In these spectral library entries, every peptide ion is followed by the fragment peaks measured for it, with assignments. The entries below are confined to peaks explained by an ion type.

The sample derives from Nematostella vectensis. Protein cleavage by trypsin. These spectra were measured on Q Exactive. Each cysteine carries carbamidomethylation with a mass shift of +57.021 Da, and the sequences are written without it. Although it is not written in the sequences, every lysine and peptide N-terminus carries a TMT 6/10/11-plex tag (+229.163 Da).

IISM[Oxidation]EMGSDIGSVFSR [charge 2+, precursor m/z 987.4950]
104.0529	6	immonium M
112.0868	4	immonium R-NH3
120.0806	28	immonium F
175.1184	23	y1
230.1694	100	tag ion
245.1244	4	y2-NH3
315.2581	29	a1
343.2528	45	b1
392.1915	5	y3-NH3
409.2185	3	y3
428.3420	6	a2
456.3368	19	b2
515.3736	4	a3
543.3685	10	b3
626.4027	5	b4-CH4SO
652.3379	5	y6
755.4475	9	b5-CH4SO
765.4225	38	y7
819.4464	3	b5
886.4835	4	b6-CH4SO
1024.5037	9	y10
1145.5671	17	b9-CH4SO
1155.5430	11	y11
1209.5662	5	b9
1284.5887	7	y12
1367.6199	8	y13-CH4SO
1454.6505	23	y14-CH4SO
1518.6477	3	y14
1567.7372	24	y15-CH4SO
Match probability: 0.99